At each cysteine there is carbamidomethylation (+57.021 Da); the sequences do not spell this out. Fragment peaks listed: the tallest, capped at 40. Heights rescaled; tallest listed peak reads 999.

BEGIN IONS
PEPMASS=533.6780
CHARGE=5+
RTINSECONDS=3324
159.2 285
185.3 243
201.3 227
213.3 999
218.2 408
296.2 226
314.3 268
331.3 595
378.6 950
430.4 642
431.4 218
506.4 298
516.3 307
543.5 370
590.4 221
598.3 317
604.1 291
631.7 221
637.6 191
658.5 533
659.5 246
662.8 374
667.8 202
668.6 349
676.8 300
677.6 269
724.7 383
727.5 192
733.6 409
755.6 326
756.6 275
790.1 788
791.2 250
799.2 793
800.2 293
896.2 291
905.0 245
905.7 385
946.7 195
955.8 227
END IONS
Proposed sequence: EAWDKDKTQIHIMPDTPDIVLAK
Probability correct: 0.99
Formula: C119H190N30O37S; Calculated mass: 2663.3629 Da; Error: -3.5 ppm; Matched intensity: 66%; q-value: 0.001; Protein match: Nebulin (NEB, P20929); Location: 2482-2504; Precursor neutral mass: 2663.354 Da
Fragment ions:
- 159.2: imm(W)
- 201.3: b2 or y2-NH3
- 218.2: y2
- 314.3: y3-NH3
- 331.3: y3
- 378.6: y7++
- 430.4: y4
- 431.4: y4 iso1
- 543.5: y5
- 598.3: y16+++
- 604.1: b15+++
- 637.6: b16+++
- 658.5: y6
- 659.5: y6 iso1
- 676.8: b11++
- 724.7: b12-H2O++
- 727.5: b6-H2O
- 733.6: b12++
- 755.6: y7
- 790.1: b13-H2O++
- 799.2: b13++
- 896.2: b15-H2O++
- 905.0: b15++
- 946.7: b16-H2O++
- 955.8: b16++

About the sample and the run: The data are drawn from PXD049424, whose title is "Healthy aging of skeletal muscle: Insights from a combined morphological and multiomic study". Derived from Homo sapiens. Cryosections lysed in SDS buffer with sonication, reduced (TCEP), alkylated (IAA), S-Trap trypsin digestion; nano-LC C18 120 min gradient, DIA acquisition on Orbitrap with iRT standards; MaxQuant library-based LFQ. Recorded for this sample: material: skeletal muscle biopsy; clinical group: healthy (no neuromuscular disorder); extract: whole tissue protein lysate, tryptic digest. The digestion used trypsin. Mass spectrometer Orbitrap Fusion Lumos, fragmentation HCD. Fragments were measured at unit resolution, so match them within 0.5 m/z.